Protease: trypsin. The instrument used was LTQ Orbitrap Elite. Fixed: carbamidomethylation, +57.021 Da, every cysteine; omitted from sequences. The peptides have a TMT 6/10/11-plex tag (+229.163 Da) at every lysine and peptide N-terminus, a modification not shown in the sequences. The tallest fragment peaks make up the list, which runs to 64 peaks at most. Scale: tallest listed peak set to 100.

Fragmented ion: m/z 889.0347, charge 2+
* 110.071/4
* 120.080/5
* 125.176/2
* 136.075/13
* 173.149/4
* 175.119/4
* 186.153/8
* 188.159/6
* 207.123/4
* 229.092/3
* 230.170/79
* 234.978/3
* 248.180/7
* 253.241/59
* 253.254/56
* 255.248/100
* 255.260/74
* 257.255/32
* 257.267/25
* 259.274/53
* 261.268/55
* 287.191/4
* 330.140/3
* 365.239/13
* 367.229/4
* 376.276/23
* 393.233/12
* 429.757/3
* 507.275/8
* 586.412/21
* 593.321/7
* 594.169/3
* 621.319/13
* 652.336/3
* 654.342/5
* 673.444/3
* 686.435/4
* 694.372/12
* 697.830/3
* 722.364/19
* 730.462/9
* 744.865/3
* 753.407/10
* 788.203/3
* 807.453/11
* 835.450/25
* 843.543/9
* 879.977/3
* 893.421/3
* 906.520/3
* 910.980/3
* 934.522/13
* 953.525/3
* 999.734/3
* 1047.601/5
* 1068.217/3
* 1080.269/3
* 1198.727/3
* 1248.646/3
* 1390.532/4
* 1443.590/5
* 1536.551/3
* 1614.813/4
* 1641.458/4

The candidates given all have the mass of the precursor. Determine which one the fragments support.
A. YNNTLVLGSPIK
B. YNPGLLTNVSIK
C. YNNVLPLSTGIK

Answer: A
Counting the matched b and y ions gives 12 for A, 3 for B and 4 for C.

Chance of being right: 0.99
Interpreted peaks: 376.276 [y1] | 586.412 [y3] | 673.444 [y4] | 730.462 [y5] | 843.543 [y6] | 393.233 [b1] | 507.275 [b2] | 621.319 [b3] | 722.364 [b4] | 835.450 [b5] | 934.522 [b6] | 1047.601 [b7] | 365.239 [a1] | 593.321 [a3] | 694.372 [a4] | 807.453 [a5] | 906.520 [a6] | 330.140 [int. NNT] | 136.075 [Y immonium] | 230.170 [intact tag]